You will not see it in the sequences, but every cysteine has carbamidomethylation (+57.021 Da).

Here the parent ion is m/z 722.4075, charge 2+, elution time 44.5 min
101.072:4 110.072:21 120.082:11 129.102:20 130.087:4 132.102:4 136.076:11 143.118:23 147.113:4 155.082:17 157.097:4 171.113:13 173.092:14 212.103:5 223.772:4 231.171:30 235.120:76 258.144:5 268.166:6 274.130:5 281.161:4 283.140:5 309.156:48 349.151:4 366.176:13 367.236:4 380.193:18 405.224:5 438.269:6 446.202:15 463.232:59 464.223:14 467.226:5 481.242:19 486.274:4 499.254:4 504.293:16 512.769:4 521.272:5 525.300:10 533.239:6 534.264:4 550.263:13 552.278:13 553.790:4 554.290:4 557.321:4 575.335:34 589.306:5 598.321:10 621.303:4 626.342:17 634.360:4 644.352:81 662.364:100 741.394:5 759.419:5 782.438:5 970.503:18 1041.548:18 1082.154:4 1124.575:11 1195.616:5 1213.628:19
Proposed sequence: HPGLVASPPNATAVL
Reliability: 99%
Modifications: none
Monoisotopic mass: 1442.7882 Da
Error: +8.5 ppm
Explained intensity: 74%
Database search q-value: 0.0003
From protein: Cyclase (SMACR_03917, A0A8S9A343)
Protein's organism: Sordaria macrospora
Order not shown by the fragments: H1-P2, G3-L4, P9-N10, T12-A13
Peak assignments: 110.072 = H immonium | 132.102 = y1 | 143.118 = internal GL-28 | 155.082 = internal PG | 171.113 = internal GL | 173.092 = internal AT | 212.103 = internal PN | 231.171 = y2 | 235.120 = b2 | 258.144 = internal VAS | 268.166 = internal PGL | 274.130 = b3-18 | 283.140 = internal PNA | 309.156 = internal PPN | 367.236 = internal PGLV | 380.193 = internal PPNA | 405.224 = b4 | 438.269 = internal PGLVA | 481.242 = internal PPNAT | 486.274 = b5-18 | 504.293 = b5 | 512.769 = b11-17^2 | 521.272 = b11^2 | 525.300 = internal PGLVAS | 552.278 = internal PPNATA | 554.290 = internal PNATAV | 557.321 = b6-18 | 575.335 = b6 | 598.321 = b13-18^2 | 644.352 = b7-18 | 662.364 = b7 | 741.394 = b8-18 | 759.419 = b8 | 782.438 = y8 | 970.503 = b10 | 1041.548 = b11 | 1124.575 = b12-18 | 1195.616 = b13-18 | 1213.628 = b13

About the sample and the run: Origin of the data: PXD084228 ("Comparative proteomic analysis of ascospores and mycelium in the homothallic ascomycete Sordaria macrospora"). Sample source (organism): Sordaria macrospora. Sample conditions: genotype: wild type; medium: SWG medium. Protease used: trypsin. The mass spectrometer used was Q Exactive HF, with HCD as the fragmentation method.